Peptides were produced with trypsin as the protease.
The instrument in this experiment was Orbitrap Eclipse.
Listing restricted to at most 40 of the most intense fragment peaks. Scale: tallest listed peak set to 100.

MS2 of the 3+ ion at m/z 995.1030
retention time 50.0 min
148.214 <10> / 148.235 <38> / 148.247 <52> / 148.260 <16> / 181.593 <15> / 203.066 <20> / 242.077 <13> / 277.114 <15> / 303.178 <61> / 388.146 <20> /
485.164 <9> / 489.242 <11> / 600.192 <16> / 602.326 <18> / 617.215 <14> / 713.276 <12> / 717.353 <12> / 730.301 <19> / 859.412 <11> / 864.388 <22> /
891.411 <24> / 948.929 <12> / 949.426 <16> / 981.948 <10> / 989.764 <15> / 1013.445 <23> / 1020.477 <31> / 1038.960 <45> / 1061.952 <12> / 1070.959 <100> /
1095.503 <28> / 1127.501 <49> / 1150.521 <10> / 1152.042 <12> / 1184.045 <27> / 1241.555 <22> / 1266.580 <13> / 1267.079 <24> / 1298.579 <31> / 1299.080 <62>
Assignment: DSGQNDLIDEDTRDM(ox)LEGVM(ox)DIADQR (99%)
Formula: C117H191N35O52S2; Precursor mass error: +1.8 ppm; Intensity explained: 81%; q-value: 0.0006
Assignments:
203.066: b2+
242.077: b3-H2O+
303.178: y2+
388.146: b4+
485.164: b5-NH3+
489.242: y4+
600.192: b6-NH3+
602.326: y5+
617.215: b6+
713.276: b7-NH3+
717.353: y6+
730.301: b7+
859.412: y15-CH4SO++
864.388: y7+
891.411: y15++
948.929: y16++
949.426: y16++ isotope
1013.445: y17++
1020.477: y9+
1038.960: y18-CH4SO++
1061.952: y18-H2O++
1070.959: y18++
1095.503: y19-CH4SO++
1127.501: y19++
1152.042: y20-CH4SO++
1184.045: y20++
1241.555: y21++
1266.580: y22-CH4SO++
1267.079: y22-CH4SO++ isotope
1298.579: y22++
1299.080: y22++ isotope